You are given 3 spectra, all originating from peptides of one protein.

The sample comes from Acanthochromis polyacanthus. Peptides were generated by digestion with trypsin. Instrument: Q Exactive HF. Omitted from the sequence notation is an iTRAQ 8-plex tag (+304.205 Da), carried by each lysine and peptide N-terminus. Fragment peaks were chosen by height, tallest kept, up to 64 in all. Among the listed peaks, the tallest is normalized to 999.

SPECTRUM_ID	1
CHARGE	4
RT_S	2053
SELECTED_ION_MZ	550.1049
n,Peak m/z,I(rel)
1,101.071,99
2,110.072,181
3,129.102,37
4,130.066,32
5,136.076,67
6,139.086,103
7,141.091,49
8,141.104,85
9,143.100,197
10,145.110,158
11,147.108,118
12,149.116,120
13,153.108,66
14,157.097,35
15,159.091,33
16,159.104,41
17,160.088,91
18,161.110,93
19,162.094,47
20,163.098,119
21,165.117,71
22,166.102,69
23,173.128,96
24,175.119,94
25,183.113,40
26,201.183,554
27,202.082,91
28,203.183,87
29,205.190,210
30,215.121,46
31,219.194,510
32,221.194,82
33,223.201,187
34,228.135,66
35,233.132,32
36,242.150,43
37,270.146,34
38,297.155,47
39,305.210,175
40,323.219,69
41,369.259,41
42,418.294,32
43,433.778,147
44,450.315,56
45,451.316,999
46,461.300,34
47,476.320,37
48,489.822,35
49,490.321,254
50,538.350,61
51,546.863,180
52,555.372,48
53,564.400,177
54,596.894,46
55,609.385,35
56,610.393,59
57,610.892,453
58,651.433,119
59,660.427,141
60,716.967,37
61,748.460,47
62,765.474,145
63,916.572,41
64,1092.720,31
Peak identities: immonium Q (101.071), tag ion (305.210), b1^2 (369.259), b2^2 (433.778), y1 (451.316), b3^2 (490.321), b4-17^2 (538.350), b4^2 (546.863), y2 (564.400), b5^2 (610.892), y3 (651.433), b6^2 (660.427), b7^2 (716.967), y4 (765.474), b4 (1092.720)
Top candidate: KELLQVLNSLK (confidence 99%)

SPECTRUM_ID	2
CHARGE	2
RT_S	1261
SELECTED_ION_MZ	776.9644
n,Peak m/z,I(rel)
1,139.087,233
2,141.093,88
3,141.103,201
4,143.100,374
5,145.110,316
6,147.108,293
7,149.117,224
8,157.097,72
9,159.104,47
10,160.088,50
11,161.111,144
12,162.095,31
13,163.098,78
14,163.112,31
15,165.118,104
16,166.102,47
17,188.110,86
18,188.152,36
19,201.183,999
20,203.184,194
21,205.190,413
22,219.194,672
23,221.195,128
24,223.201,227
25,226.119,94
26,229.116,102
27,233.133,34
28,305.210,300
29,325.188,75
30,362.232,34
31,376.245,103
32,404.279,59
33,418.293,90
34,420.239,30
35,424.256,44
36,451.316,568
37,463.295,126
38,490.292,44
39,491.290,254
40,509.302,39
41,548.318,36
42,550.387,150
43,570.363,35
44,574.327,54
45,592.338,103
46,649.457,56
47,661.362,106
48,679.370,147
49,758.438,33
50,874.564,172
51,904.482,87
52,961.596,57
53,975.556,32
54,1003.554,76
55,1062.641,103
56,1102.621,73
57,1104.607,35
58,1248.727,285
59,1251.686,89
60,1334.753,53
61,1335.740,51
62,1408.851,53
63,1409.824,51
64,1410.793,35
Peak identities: tag ion (305.210), int(PQV) (325.188), int(PQVV) (424.256), y1 (451.316), a1 (463.295), b1 (491.290), y2 (550.387), b2-18 (574.327), b2 (592.338), y3 (649.457), b3-18 (661.362), b3 (679.370), y5 (874.564), b5 (904.482), y6 (961.596), a6 (975.556), b6 (1003.554), y7 (1062.641), b7 (1102.621)
Top candidate: WTSPQVVK (confidence 99%)

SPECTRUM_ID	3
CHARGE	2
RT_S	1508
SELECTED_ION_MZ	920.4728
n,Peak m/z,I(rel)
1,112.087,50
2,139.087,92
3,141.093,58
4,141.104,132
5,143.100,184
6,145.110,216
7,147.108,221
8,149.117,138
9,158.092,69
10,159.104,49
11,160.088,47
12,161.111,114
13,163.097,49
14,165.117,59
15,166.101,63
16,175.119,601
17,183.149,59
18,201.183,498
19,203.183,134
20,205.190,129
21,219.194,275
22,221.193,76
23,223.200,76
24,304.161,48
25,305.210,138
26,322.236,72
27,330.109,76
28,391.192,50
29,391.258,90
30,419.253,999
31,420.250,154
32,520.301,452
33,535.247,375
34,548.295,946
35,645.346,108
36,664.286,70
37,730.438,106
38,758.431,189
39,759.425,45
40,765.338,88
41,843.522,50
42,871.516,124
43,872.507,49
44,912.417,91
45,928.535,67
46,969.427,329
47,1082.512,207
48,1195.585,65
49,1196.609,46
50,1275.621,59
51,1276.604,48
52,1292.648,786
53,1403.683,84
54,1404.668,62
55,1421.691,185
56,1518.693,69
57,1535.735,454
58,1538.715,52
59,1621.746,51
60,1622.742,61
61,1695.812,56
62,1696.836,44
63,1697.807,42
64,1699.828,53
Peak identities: immonium R-17 (112.087), y1-17 (158.092), y1 (175.119), y2 (304.161), tag ion (305.210), y3 (391.192), a1 (391.258), b1 (419.253), a2 (520.301), y5 (535.247), b2 (548.295), b3 (645.346), y6 (664.286), a4 (730.438), b4 (758.431), y7 (765.338), a5 (843.522), b5 (871.516), y8 (912.417), b6 (928.535), y9 (969.427), y10 (1082.512), y11 (1195.585), y12-17 (1275.621), y12 (1292.648), y13-18 (1403.683), y13-17 (1404.668), y13 (1421.691)
Top candidate: NEPILGFTEGSSER (confidence 99%)

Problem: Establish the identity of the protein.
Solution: Multifunctional fusion protein (A0A3Q1FNP5).

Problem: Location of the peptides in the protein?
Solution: NEPILGFTEGSSER (27-40), KELLQVLNSLK (41-51), WTSPQVVK (534-541).

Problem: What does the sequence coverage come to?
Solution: The sequence coverage is 33 of 602 residues, equal to 5%.